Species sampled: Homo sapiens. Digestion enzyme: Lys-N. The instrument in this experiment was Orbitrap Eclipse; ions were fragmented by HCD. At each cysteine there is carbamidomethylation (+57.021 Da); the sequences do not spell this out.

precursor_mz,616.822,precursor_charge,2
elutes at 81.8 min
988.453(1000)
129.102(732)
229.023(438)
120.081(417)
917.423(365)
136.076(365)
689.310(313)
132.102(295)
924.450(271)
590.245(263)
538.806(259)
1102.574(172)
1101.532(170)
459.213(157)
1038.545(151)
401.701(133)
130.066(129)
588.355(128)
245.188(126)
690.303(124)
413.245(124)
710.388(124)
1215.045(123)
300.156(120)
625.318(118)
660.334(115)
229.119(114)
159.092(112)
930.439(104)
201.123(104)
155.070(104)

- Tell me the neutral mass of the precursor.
  1231.629 Da. Working: subtract the proton mass 1.00728 from the m/z, then multiply by 2.

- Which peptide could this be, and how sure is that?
  KCGPM(ox)VLDALI
Confidence in the match: 99%

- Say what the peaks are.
  132.102 -> y1 | 245.188 -> y2 | 590.245 -> b5 | 689.310 -> b6 | 401.701 -> b7^2+ | 917.423 -> b8 | 459.213 -> b8^2+ | 988.453 -> b9 | 1101.532 -> b10 | 413.245 -> y4-H2O | 201.123 -> LD-CO internal | 229.119 -> LD internal | 300.156 -> LDA internal

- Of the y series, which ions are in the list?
  y1 and y2.